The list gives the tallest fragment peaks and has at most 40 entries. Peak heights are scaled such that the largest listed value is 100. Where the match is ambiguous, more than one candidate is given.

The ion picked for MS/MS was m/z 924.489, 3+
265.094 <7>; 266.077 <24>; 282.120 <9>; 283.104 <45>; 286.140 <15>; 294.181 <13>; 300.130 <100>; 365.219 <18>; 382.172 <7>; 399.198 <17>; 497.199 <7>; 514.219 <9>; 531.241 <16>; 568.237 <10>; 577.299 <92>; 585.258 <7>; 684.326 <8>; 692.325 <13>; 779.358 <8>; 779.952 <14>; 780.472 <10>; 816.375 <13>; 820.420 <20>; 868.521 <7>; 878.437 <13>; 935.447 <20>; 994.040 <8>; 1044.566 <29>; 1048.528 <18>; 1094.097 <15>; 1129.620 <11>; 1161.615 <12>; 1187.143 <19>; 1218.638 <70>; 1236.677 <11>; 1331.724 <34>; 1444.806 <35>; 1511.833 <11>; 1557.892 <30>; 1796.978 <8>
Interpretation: NGQVDAVTTDNVILLGLIDKDPDAFK
Probability correct: 99%
Other candidates: -
PTMs: none; Formula: C122H199N31O42; Calculated monoisotopic mass: 2770.4389 Da; Bonds covered: 18 of 25; Protein match: Glutamate binding protein of ABC transporter system (FRAAL5714, Q0RDX0); Residues: 240-265; Observed mass: 2770.445 Da
Peak annotations: {"b3-H2O": 282.120, "b3-NH3": 283.104, "int. VDA": 286.140, "y2": 294.181, "b3": 300.130, "y3": 365.219, "b4-NH3": 382.172, "b4": 399.198, "b5-NH3": 497.199, "b6-NH3": 568.237, "y5": 577.299, "b6": 585.258, "b7": 684.326, "y6": 692.325, "y7": 820.420, "y8": 935.447, "y18^2+": 994.040, "y19^2+": 1044.566, "y9": 1048.528, "y20^2+": 1094.097, "y21^2+": 1129.620, "y10": 1161.615, "y11": 1218.638, "y23^2+": 1236.677, "y12": 1331.724, "y13": 1444.806, "y14": 1557.892}

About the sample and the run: The material is from Frankia alni ACN14a. Digested with trypsin. Mass spectrometer: Q Exactive.